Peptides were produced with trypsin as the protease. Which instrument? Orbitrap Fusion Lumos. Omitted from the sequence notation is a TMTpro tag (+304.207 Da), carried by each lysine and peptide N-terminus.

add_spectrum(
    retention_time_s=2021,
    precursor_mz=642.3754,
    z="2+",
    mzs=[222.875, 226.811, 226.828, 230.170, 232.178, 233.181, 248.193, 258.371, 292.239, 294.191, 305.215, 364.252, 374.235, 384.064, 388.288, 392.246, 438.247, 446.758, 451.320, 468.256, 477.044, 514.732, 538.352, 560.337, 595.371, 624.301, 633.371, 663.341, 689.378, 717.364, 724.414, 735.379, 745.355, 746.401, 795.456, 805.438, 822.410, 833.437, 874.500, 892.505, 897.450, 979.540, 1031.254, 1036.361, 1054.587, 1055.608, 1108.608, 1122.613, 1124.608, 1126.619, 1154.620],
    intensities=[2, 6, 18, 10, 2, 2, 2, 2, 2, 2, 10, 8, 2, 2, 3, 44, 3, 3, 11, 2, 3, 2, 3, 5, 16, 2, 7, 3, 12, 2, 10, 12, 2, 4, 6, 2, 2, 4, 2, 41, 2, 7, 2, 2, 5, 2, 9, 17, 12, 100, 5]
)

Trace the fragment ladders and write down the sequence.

Converting the precursor at m/z 642.3754 (2+) to neutral mass gives 1282.736 Da.

The y series goes from the C-terminus, and its starting value is water plus a proton (19.018):
y1 451.320: +432.302 = K(+304.21)
y2 538.352: +87.032 = S
y3 595.371: +57.019 = G
y4 724.414: +129.043 = E
y5 795.456: +71.042 = A
y6 892.505: +97.049 = P
Subtract the last y ion from the whole peptide (MH+): 391.24 = S with the terminal +304.21

b series, read from the N-terminus, starting from a proton (1.007):
b1 392.246: +391.239 = S with the terminal +304.21
b3 560.337: +168.091 = a gap consistent with A + P
b4 689.378: +129.041 = E
b5 746.401: +57.023 = G
b6 833.437: +87.036 = S
Remainder from the last b ion to MH+ minus water: 432.30 = K(+304.21)

Assigned peptide SPAEGSK, theoretical mass 1282.738 Da.

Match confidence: very strong, 99%
Peak identities: y1 +K = 451.320; y2 +S = 538.352; y3 +G = 595.371; y4 +E = 724.414; y5 +A = 795.456; y6 +P = 892.505; y6 2+ = 446.758; b1 +S = 392.246; b3 +PA = 560.337; b4 +E = 689.378; b5 +G = 746.401; b6 +S = 833.437; y6-H2O = 874.500; y6-NH3 2+ = 438.247; a1 = 364.252; a6 = 805.438; p-H2O 2+ = 633.371; cleaved tag = 305.215